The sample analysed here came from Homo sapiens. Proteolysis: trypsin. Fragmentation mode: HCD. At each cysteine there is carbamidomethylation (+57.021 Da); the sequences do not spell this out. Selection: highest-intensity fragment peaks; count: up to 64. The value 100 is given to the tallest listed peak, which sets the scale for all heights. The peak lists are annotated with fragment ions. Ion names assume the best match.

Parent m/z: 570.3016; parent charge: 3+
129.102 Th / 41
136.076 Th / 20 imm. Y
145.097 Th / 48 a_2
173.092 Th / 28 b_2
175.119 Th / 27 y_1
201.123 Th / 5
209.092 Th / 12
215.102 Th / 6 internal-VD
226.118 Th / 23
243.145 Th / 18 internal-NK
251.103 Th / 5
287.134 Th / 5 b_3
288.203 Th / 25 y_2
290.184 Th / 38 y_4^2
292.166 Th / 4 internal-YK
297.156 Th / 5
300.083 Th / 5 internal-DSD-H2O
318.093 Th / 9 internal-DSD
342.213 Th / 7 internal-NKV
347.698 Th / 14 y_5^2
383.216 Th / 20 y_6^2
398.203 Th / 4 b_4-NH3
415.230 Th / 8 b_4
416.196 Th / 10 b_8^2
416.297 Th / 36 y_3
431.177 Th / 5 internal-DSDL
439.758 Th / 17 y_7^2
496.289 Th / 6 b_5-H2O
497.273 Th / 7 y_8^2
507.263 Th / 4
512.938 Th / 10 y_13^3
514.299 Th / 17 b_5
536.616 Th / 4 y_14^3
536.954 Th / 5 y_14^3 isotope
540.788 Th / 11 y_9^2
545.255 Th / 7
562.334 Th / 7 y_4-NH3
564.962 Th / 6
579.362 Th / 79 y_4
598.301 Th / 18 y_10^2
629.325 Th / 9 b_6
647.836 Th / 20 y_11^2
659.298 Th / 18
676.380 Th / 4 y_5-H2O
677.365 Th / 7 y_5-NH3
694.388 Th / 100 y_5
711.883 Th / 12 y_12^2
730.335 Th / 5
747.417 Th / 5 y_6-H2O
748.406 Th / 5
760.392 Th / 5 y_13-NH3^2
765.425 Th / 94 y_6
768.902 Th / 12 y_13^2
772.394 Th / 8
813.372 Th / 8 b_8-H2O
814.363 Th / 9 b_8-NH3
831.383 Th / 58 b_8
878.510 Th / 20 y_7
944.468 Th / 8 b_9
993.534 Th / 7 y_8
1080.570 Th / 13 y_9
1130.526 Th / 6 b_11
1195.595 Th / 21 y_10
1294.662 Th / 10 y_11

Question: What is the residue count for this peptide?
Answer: Residue count: 15.

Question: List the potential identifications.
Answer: TANKVDSDLADYKLR (confidence 0.99)